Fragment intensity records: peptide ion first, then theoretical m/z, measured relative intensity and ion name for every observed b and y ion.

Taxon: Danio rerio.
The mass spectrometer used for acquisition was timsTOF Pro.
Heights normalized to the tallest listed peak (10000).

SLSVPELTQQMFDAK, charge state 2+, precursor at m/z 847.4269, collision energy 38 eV
288.155:10000[b3] 827.451:8159[b8] 201.123:7368[b2] 739.344:6445[y6] 333.177:5132[y3] 611.286:4343[y5] 387.224:3684[b4] 1081.535:3289[y9]
968.451:3027[y8] 867.403:2632[y7] 480.245:1974[y4] 613.319:1448[b6] 726.403:1316[b7] 955.509:1316[b9] 1210.577:1184[y10] 1307.630:1184[y11]

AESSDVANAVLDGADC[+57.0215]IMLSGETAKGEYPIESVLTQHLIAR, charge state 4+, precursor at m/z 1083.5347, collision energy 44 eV
660.284:10000[b7] 476.290:6143[y8++] 838.489:5439[y7] 774.326:4648[b8] 845.364:4473[b9] 1256.674:4036[y23++] 951.573:3860[y8] 1172.543:3333[b12]
1013.060:2632[y18++] 589.246:2368[b6] 490.178:2192[b5] 1063.584:1053[y19++] 1476.666:965[b29++] 1476.853:877[y13] 609.383:789[y5] 944.432:789[b10]
1057.516:789[b11] 1156.616:789[y21++]

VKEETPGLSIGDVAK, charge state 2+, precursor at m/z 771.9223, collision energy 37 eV
357.213:10000[b3] 489.267:7002[y5] 587.304:6748[b5] 1057.589:5752[y11] 684.356:5498[b6] 218.150:5127[y2] 956.541:5000[y10] 859.488:4751[y9]
602.351:4375[y6] 802.467:4375[y8] 1315.674:3374[y13] 741.378:2876[b7] 228.171:2625[b2] 941.494:1625[b9] 689.383:1250[y7] 1226.626:1250[b12]
486.256:1125[b4]

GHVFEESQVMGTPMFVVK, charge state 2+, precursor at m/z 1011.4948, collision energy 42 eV
570.267:10000[b5] 195.088:9795[b2] 1236.648:8979[y11] 699.310:6328[b6] 786.342:6328[b7] 878.480:6328[y8] 1144.509:5508[b10] 441.224:5103[b4]
294.156:4695[b3] 914.400:4490[b8] 720.411:3877[y6] 345.250:2449[y3] 1013.469:2449[b9] 1201.531:1837[b11]

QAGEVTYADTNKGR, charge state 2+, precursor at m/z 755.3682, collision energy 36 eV
761.390:10000[y7] 690.353:8643[y6] 485.235:8306[b5] 386.167:7456[b4] 1124.569:6611[y10] 586.283:6104[b6] 474.278:5933[y4] 1253.612:5762[y11]
924.453:5591[y8] 575.326:5254[y5] 1025.501:5254[y9] 749.346:3560[b7] 1310.634:3052[y12] 257.124:2203[b3]

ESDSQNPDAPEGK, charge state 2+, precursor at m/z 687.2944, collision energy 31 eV
430.230:10000[y4] 501.267:5854[y5] 873.322:5122[b8] 547.199:2683[b5] 713.346:2439[y7] 944.359:2439[b9] 827.389:2195[y8]

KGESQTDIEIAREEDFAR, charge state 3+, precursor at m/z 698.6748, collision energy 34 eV
793.886:10000[b14++] 674.846:8823[y11++] 851.400:8706[b15++] 983.461:8589[y17++] 746.332:8472[b7] 553.783:6821[y9++] 393.224:5649[y3] 960.453:5649[b17++]
924.934:5293[b16++] 618.304:5176[y10++] 732.360:5059[y12++] 1101.542:5059[b10] 782.884:4470[y13++] 890.429:4353[y15++] 954.950:3882[y16++] 497.241:3293[y8++]
664.844:2942[b12++] 637.294:2705[y5] 859.416:2235[b8] 993.475:1882[y8] 988.458:1294[b9] 402.198:1059[b4] 430.211:1059[b8++] 766.337:1059[y6]
846.913:1059[y14++]

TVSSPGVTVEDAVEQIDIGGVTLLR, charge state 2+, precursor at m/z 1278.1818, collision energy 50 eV
628.330:10000[b7] 601.403:8115[y5] 943.557:6416[y9] 828.446:6226[b9] 658.425:6040[y6] 502.335:5659[y4] 715.446:5474[y7] 1056.641:3962[y10]
828.530:2452[y8] 375.187:1887[b4]

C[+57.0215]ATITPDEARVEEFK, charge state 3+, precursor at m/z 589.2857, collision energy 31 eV
660.825:10000[y11++] 610.301:9932[y10++] 803.410:3792[y14++] 1007.516:2483[y8] 504.261:2214[y8++] 767.891:2214[y13++] 423.224:1980[y3] 672.317:1544[b12++]
759.334:1510[b7] 439.740:1477[y7++] 1219.595:1443[y10] 717.367:1410[y12++] 446.207:1376[b4] 333.123:1343[b3] 232.075:1276[b2] 561.775:1276[y9++]
294.181:1141[y2] 651.335:1141[y5] 1472.669:1141[b13] 1320.643:1074[y11] 1433.727:973[y12] 547.254:872[b5] 807.436:839[y6] 878.473:839[y7]
326.171:739[y5++] 1122.543:403[y9] 552.266:336[y4]

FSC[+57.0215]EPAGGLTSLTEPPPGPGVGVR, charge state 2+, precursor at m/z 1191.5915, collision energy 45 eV
584.352:10000[y6] 932.531:6982[y10] 524.181:4827[b4] 331.209:4397[y3] 835.478:3965[y9] 738.426:3794[y8] 919.398:3447[b9] 487.299:2932[y5]
1275.706:2844[y13] 1162.621:2673[y12] 692.271:1982[b6] 621.234:1897[b5] 749.292:1810[b7] 806.314:1638[b8] 1450.652:1638[b14] 641.373:1552[y7]
1061.574:1035[y11] 1321.609:1035[b13] 1463.785:862[y15] 1020.445:776[b10] 1362.738:776[y14]

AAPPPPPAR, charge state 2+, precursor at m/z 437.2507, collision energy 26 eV
634.367:10000[y6] 537.314:8799[y5] 440.262:7100[y4] 337.187:5400[b4] 343.209:4600[y3] 731.420:3799[y7] 246.156:3101[y2] 240.134:3000[b3]